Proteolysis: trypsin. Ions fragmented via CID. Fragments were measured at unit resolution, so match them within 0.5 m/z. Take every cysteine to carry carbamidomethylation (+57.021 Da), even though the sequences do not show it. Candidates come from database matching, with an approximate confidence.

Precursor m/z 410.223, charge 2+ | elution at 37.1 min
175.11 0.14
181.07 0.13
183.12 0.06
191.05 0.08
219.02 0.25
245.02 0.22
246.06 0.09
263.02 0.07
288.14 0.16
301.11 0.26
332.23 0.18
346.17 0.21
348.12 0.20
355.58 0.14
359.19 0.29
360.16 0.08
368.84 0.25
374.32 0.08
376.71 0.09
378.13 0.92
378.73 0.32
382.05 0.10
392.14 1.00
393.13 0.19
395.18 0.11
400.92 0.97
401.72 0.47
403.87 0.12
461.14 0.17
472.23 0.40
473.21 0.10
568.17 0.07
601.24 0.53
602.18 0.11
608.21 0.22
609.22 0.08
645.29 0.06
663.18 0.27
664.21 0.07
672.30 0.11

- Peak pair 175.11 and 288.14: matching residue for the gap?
  A difference of 113.03 is observed; it matches leucine or isoleucine (L/I), residue mass 113.08.

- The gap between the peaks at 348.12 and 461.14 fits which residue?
  Observed 113.02, residue mass 113.08, matched to leucine or isoleucine (L/I).

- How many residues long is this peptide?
  Peptide length = 7 residues.

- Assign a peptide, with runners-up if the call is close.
  MSELAIR (98%)

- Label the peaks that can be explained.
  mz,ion
175.11,y(1)
191.05,a(2)
219.02,b(2)
288.14,y(2)
301.11,y(5)(2+)
348.12,b(3)
359.19,y(3)
360.16,y(3) isotope
400.92,precursor-H2O(2+)
461.14,b(4)
472.23,y(4)
473.21,y(4) isotope
601.24,y(5)
602.18,y(5) isotope
645.29,b(6)

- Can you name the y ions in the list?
  y1, y2, y3, y4 and y5.

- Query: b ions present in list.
  b2, b3, b4 and b6.

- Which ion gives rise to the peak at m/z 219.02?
  m/z 219.02 is due to b(2), that is, the first 2 residues (MS), charge 1+.